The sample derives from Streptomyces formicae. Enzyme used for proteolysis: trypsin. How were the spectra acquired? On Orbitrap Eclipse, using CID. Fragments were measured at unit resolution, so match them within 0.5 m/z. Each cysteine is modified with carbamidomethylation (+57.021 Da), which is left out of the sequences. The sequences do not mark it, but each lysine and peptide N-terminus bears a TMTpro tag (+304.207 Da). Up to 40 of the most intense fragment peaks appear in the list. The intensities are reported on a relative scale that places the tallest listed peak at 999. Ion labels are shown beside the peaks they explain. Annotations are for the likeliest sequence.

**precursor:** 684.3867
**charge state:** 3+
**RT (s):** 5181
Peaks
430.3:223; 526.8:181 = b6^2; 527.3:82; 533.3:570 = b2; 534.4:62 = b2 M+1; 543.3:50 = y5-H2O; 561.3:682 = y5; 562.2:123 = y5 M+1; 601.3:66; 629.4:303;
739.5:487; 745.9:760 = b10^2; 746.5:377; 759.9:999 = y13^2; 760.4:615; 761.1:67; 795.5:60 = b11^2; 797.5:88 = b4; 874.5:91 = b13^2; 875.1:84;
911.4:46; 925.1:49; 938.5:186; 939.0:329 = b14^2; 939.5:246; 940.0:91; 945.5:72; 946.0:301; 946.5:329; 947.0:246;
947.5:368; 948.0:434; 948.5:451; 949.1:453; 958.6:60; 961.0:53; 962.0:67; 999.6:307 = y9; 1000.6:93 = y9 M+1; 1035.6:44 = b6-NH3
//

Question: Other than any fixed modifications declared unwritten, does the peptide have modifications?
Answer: No modifications to list.

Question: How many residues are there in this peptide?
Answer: A total of 15 residues.

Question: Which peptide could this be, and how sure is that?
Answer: LDTYVRPLLDVSAER [firm]